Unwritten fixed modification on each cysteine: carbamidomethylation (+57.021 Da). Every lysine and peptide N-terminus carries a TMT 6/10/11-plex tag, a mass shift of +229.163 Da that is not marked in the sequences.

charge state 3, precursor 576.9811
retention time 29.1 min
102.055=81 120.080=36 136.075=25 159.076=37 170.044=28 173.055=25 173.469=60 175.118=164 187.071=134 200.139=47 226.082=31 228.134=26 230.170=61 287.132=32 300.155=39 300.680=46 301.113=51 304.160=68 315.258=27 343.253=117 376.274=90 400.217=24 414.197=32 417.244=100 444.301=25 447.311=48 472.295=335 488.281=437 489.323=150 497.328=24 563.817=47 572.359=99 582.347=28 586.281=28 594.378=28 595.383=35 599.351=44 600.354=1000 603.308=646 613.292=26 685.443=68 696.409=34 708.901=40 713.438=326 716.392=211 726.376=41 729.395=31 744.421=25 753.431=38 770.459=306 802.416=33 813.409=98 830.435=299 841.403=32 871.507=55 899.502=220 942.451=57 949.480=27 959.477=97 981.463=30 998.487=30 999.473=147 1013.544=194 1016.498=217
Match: LEQLGENLDALER
Posterior probability: 0.99
Mods: only the fixed ones
Chemical formula: C71[13C]4H126N19[15N]O26
Calculated mass: 1727.9257 Da
Precursor error: -2.4 ppm
Intensity explained: 86%
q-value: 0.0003
Precursor neutral mass: 1727.921 Da
Order taken from the database: none
Identified fragments:
102.055=81(E immonium) 120.080=36(n/a) 136.075=25(n/a) 159.076=37(GE-28 internal) 170.044=28(n/a) 173.055=25(n/a) 173.469=60(n/a) 175.118=164(y1) 187.071=134(GE internal) 200.139=47(NL-28 internal) 226.082=31(n/a) 228.134=26(NL internal) 230.170=61(cleaved tag) 287.132=32(y2-17) 300.155=39(LGE internal) 300.680=46(n/a) 301.113=51(GEN internal) 304.160=68(y2) 315.258=27(a1) 343.253=117(b1) 376.274=90(n/a) 400.217=24(y3-17) 414.197=32(LGEN internal) 417.244=100(y3) 444.301=25(a2) 447.311=48(n/a) 472.295=335(b2) 488.281=437(y4) 489.323=150(n/a) 497.328=24(n/a) 563.817=47(n/a) 572.359=99(a3) 582.347=28(b3-18) 586.281=28(y5-17) 594.378=28(n/a) 595.383=35(n/a) 599.351=44(n/a) 600.354=1000(b3) 603.308=646(y5) 613.292=26(n/a) 685.443=68(a4) 696.409=34(b4-17) 708.901=40(n/a) 713.438=326(b4) 716.392=211(y6) 726.376=41(n/a) 729.395=31(n/a) 744.421=25(n/a) 753.431=38(b5-17) 770.459=306(b5) 802.416=33(n/a) 813.409=98(y7-17) 830.435=299(y7) 841.403=32(n/a) 871.507=55(a6) 899.502=220(b6) 942.451=57(y8-17) 949.480=27(n/a) 959.477=97(y8) 981.463=30(n/a) 998.487=30(y9-18) 999.473=147(y9-17) 1013.544=194(b7) 1016.498=217(y9)

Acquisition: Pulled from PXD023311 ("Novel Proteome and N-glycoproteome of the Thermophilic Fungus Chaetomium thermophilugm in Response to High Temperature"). The biological source of the sample is Thermochaetoides thermophila. Sample details: strain: CGMCC 3.17990; material: mycelium; medium: CCM medium; time: 3 days growth; temperature: 30, 50 and 55 °C mixed in one TMT set; fraction: 7. The digestion used trypsin. MS2 spectra: HCD, acquired on Q Exactive Plus.